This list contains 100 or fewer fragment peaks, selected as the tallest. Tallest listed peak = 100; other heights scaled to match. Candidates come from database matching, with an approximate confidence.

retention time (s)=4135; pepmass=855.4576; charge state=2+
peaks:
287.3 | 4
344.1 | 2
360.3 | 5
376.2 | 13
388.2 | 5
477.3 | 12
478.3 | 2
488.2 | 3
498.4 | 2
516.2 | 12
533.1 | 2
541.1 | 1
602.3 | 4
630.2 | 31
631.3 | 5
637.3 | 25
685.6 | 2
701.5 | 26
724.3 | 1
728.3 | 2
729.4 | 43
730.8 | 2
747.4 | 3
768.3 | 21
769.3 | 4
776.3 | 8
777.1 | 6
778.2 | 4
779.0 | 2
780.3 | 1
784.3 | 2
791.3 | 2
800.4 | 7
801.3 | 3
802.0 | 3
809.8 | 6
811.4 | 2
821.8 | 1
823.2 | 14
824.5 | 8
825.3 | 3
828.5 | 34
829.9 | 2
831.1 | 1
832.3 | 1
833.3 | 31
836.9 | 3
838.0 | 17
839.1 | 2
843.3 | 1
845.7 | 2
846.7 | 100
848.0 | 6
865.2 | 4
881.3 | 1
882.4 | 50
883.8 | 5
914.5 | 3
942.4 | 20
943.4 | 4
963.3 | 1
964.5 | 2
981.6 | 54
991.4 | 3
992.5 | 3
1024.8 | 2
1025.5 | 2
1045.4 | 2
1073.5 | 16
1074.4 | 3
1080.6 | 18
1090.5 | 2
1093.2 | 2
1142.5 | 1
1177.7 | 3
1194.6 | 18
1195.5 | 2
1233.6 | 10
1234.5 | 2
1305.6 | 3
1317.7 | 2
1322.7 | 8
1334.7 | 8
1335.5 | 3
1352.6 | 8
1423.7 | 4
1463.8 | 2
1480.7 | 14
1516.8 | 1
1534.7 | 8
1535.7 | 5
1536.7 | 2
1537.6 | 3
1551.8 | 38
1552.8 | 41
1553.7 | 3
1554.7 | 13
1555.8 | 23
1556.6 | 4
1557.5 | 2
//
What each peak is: 287.3 = b1 | 360.3 = a2 | 376.2 = y1 | 388.2 = b2 | 477.3 = y2 | 478.3 = y2 13C | 488.2 = a3 | 516.2 = b3 | 602.3 = a4 | 630.2 = b4 | 631.3 = b4 13C | 637.3 = y3 | 701.5 = a5 | 729.4 = b5 | 768.3 = y4 | 769.3 = y4 13C | 800.4 = a6 | 811.4 = b6-NH3 | 828.5 = b6 | 846.7 = precursor-H2O++ | 882.4 = y5 | 914.5 = a7 | 942.4 = b7 | 943.4 = b7 13C | 981.6 = y6 | 1073.5 = b8 | 1074.4 = b8 13C | 1080.6 = y7 | 1177.7 = y8-NH3 | 1194.6 = y8 | 1195.5 = y8 13C | 1233.6 = b9 | 1234.5 = b9 13C | 1305.6 = y9-NH3 | 1322.7 = y9 | 1334.7 = b10 | 1335.5 = b10 13C | 1423.7 = y10
Sequence: [TMT6plex]-GTQNVVNMC[Carbamidomethyl]TK[TMT6plex] (near certain, 99%)
Formula: C65[13C]8H126N18[15N]2O22S2 | Calculated mass: 1708.9006 Da | Mass error: +0.0 ppm | Cleavages seen: 10 of 10 | Species: Paratrimastix pyriformis | Observed mass: 1708.901 Da | Order not shown by the fragments: none

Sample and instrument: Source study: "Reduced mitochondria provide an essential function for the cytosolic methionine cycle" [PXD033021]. Organism: Paratrimastix pyriformis. Sample conditions: material: cells; tmt channels: differential centrifugation subcellular fractions (LOPIT). The peptides result from digestion with trypsin. Fragmentation: CID; instrument: Orbitrap Fusion. Fragment tolerance: 0.5 m/z.